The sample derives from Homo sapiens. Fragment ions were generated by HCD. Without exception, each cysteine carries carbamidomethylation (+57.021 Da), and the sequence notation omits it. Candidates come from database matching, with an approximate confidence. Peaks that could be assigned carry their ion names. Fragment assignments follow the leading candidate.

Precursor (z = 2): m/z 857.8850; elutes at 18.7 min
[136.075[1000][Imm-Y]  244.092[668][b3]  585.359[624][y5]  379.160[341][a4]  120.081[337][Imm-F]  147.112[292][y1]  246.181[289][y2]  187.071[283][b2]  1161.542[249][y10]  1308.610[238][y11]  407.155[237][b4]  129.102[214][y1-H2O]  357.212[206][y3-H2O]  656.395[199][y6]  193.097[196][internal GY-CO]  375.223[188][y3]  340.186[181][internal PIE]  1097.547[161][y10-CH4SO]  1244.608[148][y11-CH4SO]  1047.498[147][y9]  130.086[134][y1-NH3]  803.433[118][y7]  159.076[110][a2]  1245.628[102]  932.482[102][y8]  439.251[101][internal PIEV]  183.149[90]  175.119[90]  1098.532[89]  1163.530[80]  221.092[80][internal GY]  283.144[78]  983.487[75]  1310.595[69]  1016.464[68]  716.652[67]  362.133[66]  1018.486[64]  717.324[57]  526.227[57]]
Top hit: DAGYFNDEM[Oxidation]APIEVK (confidence 99%)
Calculated mass: 1713.7556 Da | Matched intensity: 87% | Organism: Homo sapiens